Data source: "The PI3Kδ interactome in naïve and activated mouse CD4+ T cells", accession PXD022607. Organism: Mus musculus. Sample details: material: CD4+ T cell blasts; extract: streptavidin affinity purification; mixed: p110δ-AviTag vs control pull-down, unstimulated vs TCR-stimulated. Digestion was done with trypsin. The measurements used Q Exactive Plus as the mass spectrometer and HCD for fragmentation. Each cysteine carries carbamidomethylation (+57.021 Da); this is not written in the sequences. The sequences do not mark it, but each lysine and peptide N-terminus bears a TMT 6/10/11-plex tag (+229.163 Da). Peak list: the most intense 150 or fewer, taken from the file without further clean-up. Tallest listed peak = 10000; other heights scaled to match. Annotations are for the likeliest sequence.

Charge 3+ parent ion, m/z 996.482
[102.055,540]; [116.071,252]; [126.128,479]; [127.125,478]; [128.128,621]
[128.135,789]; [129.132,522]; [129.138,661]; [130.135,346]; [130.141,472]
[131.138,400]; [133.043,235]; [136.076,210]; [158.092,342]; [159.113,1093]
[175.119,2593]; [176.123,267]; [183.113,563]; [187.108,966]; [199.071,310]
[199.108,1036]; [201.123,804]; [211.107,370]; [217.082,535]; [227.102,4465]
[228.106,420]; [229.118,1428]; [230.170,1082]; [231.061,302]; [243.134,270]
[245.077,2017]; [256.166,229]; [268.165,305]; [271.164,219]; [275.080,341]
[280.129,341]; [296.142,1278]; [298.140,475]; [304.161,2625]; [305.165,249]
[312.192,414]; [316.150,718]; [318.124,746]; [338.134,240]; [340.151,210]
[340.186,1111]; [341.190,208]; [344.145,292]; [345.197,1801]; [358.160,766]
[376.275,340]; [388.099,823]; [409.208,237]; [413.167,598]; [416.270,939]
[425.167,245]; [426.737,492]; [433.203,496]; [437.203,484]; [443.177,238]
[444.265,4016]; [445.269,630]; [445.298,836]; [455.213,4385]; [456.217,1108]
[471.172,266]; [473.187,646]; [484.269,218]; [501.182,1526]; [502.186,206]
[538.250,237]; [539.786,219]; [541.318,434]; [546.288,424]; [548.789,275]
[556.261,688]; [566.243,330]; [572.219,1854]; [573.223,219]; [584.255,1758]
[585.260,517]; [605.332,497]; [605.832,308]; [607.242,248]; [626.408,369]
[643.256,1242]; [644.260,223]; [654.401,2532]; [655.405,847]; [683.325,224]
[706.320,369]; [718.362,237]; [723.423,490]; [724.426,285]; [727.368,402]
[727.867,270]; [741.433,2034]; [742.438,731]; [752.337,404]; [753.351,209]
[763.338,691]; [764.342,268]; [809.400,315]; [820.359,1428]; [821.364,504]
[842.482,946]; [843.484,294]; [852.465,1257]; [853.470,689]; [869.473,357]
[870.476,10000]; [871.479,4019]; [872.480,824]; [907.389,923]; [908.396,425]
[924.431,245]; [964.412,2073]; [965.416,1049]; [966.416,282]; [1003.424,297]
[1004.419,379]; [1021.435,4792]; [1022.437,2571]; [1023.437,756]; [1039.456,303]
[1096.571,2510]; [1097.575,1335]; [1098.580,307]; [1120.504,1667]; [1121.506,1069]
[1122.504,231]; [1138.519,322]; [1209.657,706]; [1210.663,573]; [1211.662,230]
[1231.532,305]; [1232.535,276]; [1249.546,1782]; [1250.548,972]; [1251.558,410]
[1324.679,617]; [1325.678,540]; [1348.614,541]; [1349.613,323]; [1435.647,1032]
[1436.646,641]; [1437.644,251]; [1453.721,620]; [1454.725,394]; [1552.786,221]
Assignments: 175.119 is y_1 +R; 304.161 is y_2 +E; 433.203 is y_3 +E; 546.288 is y_4 +L; 706.320 is y_5 +C; 763.338 is y_6 +G; 820.359 is y_7 +G; 907.389 is y_8 +S; 964.412 is y_9 +G; 1021.435 is y_10 +G; 1120.504 is y_11 +V; 1249.546 is y_12 +E; 1348.614 is y_13 +V; 1435.647 is y_14 +S; 345.197 is b_1 +D; 444.265 is b_2 +V; 541.318 is b_3 +P; 654.401 is b_4 +L; 741.433 is b_5 +S; 870.476 is b_6 +E; 1096.571 is b_8 +PE; 1209.657 is b_9 +I; 1324.679 is b_10 +D; 1453.721 is b_11 +E; 1552.786 is b_12 +V; 158.092 is y_1-17; 1003.424 is y_10-18; 1231.532 is y_12-18; 723.423 is b_5-18; 852.465 is b_6-18; 416.270 is a_2; 626.408 is a_4; 842.482 is a_6; 159.113 is int(VS-28); 183.113 is int(LS-18); 187.108 is int(VS); 199.071 is int(SE-18); 199.108 is int(EP-28); 201.123 is int(LS); 217.082 is int(SE); 227.102 is int(EP); 229.118 is int(ID); 243.134 is int(EI); 245.077 is int(DE); 275.080 is int(GGC); 298.140 is int(EVS-18); 316.150 is int(EVS); 340.151 is int(EID-18); 340.186 is int(PEI); 344.145 is int(DEV); 358.160 is int(EID); 443.177 is int(SEPE); 455.213 is int(PEID); 584.255 is int(PEIDE); 683.325 is int(PEIDEV); 102.055 is Imm-E; 133.043 is Imm-C(cam); 230.170 is intact tag; 126.128 is tag reporter; 127.125 is tag reporter; 128.128 is tag reporter; 128.135 is tag reporter; 129.132 is tag reporter; 129.138 is tag reporter; 130.135 is tag reporter; 130.141 is tag reporter; 131.138 is tag reporter; 176.123 is y_1 isotope; 228.106 is int(EP) isotope; 305.165 is y_2 isotope; 341.190 is int(PEI) isotope; 445.269 is b_2 isotope; 456.217 is int(PEID) isotope; 585.260 is int(PEIDE) isotope; 655.405 is b_4 isotope; 724.426 is b_5-18 isotope; 742.438 is b_5 isotope; 764.342 is y_6 isotope; 821.364 is y_7 isotope; 843.484 is a_6 isotope; 853.470 is b_6-18 isotope; 871.479 is b_6 isotope; 872.480 is b_6 2nd isotope; 908.396 is y_8 isotope; 965.416 is y_9 isotope; 966.416 is y_9 2nd isotope; 1022.437 is y_10 isotope; 1023.437 is y_10 2nd isotope; 1097.575 is b_8 isotope; 1098.580 is b_8 2nd isotope; 1121.506 is y_11 isotope; 1122.504 is y_11 2nd isotope; 1210.663 is b_9 isotope; 1211.662 is b_9 2nd isotope; 1232.535 is y_12-18 isotope; 1250.548 is y_12 isotope; 1251.558 is y_12 2nd isotope; 1325.678 is b_10 isotope; 1349.613 is y_13 isotope; 1436.646 is y_14 isotope; 1437.644 is y_14 2nd isotope; 1454.725 is b_11 isotope
Top candidate: DVPLSEPEIDEVSVEVGGSGGCLEER, 99%
Mods: only the fixed ones | Elemental formula: C122[13C]4H204N31[15N]O49S | Theoretical neutral mass: 2986.4280 Da | Protein's organism: Mus musculus | Residues whose order the peaks leave open: P7-E8